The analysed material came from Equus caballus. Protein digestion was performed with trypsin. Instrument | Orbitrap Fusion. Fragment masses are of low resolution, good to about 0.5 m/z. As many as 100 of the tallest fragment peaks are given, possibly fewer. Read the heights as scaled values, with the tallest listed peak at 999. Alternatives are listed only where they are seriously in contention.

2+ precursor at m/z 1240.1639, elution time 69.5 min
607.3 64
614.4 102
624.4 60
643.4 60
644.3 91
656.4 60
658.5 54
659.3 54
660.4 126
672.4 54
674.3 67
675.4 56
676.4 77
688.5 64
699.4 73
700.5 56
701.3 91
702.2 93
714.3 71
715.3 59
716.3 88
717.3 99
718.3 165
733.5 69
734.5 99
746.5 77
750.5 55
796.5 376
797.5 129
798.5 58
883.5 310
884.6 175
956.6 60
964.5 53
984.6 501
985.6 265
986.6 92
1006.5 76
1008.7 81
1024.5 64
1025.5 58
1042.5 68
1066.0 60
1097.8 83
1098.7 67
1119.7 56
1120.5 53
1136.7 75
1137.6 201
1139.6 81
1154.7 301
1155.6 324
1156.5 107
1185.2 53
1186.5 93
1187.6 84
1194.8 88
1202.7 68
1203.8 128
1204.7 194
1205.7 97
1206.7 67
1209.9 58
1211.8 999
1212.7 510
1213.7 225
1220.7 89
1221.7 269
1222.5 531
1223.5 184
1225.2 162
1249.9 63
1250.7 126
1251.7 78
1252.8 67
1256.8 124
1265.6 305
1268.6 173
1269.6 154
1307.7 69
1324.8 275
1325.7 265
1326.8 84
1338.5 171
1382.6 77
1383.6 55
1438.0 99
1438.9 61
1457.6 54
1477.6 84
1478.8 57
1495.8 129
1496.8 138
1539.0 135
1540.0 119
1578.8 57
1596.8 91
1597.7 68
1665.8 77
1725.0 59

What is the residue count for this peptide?
Its length is 22 residues.

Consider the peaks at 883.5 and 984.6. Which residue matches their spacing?
The step is 101.1; threonine (T) has residue mass 101.0 and matches it.

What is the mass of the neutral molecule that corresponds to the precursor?
2478.313 Da, obtained as 2 × (m/z − 1.00728).

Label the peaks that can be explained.
y12 1211.8 | y12 iso1 1212.7 | y9 984.6 | y7 796.5 | b9 1155.6 | y8 883.5 | y11 1154.7 | y13 1324.8 | y9 iso1 985.6 | b9-H2O 1137.6 | y8 iso1 884.6 | b10 1268.6 | b10 iso1 1269.6 | b13 iso1 1496.8 | y15 1539.0 | b13 1495.8 | y7 iso1 797.5 | b10-H2O 1250.7 | y15 iso1 1540.0 | b9 iso1 1156.5 | y14 1438.0 | b14 1596.8 | y10 1097.8 | b10-H2O iso1 1251.7 | b12 1382.6 | b15-H2O 1665.8 | y11-H2O 1136.7 | y6 699.4 | b11-H2O 1307.7 | b8 1042.5 | b14 iso1 1597.7 | y10 iso1 1098.7 | b8-H2O 1024.5 | y14 iso1 1438.9 | y16 1725.0 | b14-H2O 1578.8 | b12 iso1 1383.6

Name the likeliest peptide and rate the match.
- ISFDEYWTLIGGITSPIANLIR: 99%

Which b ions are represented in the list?
b8, b9, b10, b12, b13 and b14.